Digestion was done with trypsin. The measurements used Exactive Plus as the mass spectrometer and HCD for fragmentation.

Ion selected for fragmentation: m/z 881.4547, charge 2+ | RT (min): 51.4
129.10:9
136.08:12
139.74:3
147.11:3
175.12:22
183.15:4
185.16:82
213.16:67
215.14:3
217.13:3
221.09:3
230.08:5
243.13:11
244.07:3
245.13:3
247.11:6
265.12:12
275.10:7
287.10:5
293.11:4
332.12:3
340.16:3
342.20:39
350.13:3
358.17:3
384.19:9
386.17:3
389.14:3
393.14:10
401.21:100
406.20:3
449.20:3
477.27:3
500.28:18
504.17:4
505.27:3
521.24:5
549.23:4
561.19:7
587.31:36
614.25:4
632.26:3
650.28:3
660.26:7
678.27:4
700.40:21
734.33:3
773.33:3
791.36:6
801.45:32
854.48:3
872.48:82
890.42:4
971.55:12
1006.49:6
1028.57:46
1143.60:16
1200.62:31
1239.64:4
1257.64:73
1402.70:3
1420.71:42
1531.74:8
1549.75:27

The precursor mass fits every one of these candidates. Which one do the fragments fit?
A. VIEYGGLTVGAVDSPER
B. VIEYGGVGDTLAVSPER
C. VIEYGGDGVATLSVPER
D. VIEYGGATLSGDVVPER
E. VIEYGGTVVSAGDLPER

VIEYGGDGVATLSVPER, option C. How many b and y ions does each candidate match? 10 for A, 13 for B, 20 for C, 11 for D and 10 for E.

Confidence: very high
Matched peaks: 175.12 (y1 +R); 401.21 (y3 +PE); 500.28 (y4 +V); 587.31 (y5 +S); 700.40 (y6 +L); 801.45 (y7 +T); 872.48 (y8 +A); 971.55 (y9 +V); 1028.57 (y10 +G); 1143.60 (y11 +D); 1200.62 (y12 +G); 1257.64 (y13 +G); 1420.71 (y14 +Y); 1549.75 (y15 +E); 213.16 (b2 +VI); 342.20 (b3 +E); 505.27 (b4 +Y); 734.33 (b7 +GGD); 791.36 (b8 +G); 890.42 (b9 +V); 384.19 (y3-NH3); 854.48 (y8-H2O); 477.27 (y9-H2O++); 1239.64 (y13-H2O); 1402.70 (y14-H2O); 1531.74 (y15-H2O); 185.16 (a2); 215.14 (internal TL); 221.09 (internal YG); 230.08 (internal GGD); 243.13 (internal IE); 265.12 (internal EY-CO); 275.10 (internal EY-H2O); 287.10 (internal GGDG); 293.11 (internal EY); 332.12 (internal EYG-H2O); 350.13 (internal EYG); 393.14 (internal YGGD); 406.20 (internal IEY); 136.08 (Y immonium)